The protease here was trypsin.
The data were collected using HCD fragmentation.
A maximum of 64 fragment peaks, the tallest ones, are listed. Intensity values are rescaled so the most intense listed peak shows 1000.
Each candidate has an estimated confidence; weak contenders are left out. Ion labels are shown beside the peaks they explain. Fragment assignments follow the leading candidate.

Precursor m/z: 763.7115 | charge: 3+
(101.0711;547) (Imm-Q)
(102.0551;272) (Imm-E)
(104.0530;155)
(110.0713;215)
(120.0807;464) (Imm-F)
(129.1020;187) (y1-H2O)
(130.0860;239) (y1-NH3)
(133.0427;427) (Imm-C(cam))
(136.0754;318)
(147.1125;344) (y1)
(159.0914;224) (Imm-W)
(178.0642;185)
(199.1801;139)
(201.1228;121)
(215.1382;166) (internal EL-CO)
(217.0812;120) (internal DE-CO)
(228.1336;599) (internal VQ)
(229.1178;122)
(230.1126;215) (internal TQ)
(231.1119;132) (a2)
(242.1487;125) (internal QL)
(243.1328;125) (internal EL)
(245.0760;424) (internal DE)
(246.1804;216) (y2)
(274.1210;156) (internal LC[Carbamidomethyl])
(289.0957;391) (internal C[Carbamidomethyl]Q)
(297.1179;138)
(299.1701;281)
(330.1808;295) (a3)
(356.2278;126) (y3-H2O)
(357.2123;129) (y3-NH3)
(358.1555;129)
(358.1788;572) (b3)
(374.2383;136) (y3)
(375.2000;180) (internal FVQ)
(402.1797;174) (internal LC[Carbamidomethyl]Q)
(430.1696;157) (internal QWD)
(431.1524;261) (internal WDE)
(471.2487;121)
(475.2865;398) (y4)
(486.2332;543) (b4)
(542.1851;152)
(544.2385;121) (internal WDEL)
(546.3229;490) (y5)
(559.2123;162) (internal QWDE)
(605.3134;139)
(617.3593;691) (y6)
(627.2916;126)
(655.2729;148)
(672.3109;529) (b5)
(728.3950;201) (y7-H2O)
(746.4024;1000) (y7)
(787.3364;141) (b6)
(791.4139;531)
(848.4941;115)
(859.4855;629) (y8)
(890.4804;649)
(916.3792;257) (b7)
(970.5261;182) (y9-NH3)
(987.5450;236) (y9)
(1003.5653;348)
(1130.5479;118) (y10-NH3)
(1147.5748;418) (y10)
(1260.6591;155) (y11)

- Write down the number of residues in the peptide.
  It has 19 residues.

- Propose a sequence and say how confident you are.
  [Gln->pyro-Glu]-QFVQWDELLC[Carbamidomethyl]QLEAATQVK - near certain

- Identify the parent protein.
  Dynactin subunit 3 (DCTN3, O75935), residues 164 to 182.

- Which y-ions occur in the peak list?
  y1, y2, y3, y4, y5, y6, y7, y8, y9, y10 and y11.

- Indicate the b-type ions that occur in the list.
  b3, b4, b5, b6 and b7.